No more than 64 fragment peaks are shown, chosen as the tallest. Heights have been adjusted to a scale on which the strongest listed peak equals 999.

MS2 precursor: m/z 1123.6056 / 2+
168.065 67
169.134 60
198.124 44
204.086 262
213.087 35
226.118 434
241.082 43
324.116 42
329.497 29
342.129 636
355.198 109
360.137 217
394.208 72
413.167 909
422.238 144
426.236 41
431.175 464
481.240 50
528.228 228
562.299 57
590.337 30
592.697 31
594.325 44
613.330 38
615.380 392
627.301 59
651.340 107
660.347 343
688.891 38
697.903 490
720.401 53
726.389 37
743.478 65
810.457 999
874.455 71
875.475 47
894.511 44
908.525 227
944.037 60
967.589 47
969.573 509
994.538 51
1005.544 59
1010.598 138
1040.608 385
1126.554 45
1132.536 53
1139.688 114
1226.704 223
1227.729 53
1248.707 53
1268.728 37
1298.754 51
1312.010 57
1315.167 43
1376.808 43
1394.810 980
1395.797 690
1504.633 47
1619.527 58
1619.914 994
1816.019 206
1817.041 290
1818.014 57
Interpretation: [+42.0106]-SETAPVPQPASVAPEKPAATKK
Probability: 99%
Modifications: acetylation on the N-terminus; Chemical formula: C99H164N26O33; Precursor error: +0.5 ppm; Matched intensity: 74%; Protein's organism: Rattus norvegicus; Measured neutral mass: 2245.197 Da; Residues the ladder does not order: S1-T3, P7-Q8, P9-A10, P14-E15, P17-K22
Annotated peaks: 198.124 (internal-PQ-CO), 226.118 (internal-PQ), 241.082 (b2-H2O), 342.129 (b3-H2O), 355.198 (internal-PEK), 360.137 (b3), 394.208 (internal-PQPA), 413.167 (b4-H2O), 422.238 (internal-PVPQ), 426.236 (internal-APEK), 431.175 (b4), 481.240 (internal-PQPAS), 528.228 (b5), 594.325 (internal-PEKPAA), 615.380 (y6), 627.301 (b6), 688.891 (y14-H2O^2), 697.903 (y14^2), 743.478 (y7), 810.457 (y16^2), 908.525 (y18^2), 944.037 (y19^2), 969.573 (y9), 1040.608 (y10), 1139.688 (y11), 1226.704 (y12), 1376.808 (y14-H2O), 1394.810 (y14), 1619.914 (y16), 1816.019 (y18)

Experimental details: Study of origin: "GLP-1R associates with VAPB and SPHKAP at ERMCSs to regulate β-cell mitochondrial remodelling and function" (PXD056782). Origin (species): Rattus norvegicus. The sample: material: beta cell line (insulinoma cells); extract: anti-FLAG co-immunoprecipitate, on-bead tryptic digest. enzyme=trypsin. Fragmentation: HCD; instrument: Q Exactive.